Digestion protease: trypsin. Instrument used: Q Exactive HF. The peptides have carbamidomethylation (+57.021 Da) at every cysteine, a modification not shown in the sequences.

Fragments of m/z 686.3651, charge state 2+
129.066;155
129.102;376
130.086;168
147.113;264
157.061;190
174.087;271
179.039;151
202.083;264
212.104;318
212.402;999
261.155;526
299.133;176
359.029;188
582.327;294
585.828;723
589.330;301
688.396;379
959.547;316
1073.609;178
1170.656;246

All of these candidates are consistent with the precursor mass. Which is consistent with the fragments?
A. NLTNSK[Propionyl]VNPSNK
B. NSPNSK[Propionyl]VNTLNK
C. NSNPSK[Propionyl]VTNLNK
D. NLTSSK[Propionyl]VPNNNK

NSPNSK[Propionyl]VNTLNK, labeled B. Totals of matched b and y ions: 2 for A, 10 for B, 8 for C and 2 for D.

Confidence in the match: 0.90
Fragment annotation: 147.113 is y1; 261.155 is y2; 589.330 is y5; 688.396 is y6; 959.547 is y8; 1073.609 is y9; 1170.656 is y10; 585.828 is y10²⁺; 202.083 is b2; 299.133 is b3; 129.102 is y1-H2O; 130.086 is y1-NH3; 174.087 is a2; 212.104 is internal PN; 582.327 is internal PNSK[Propionyl]V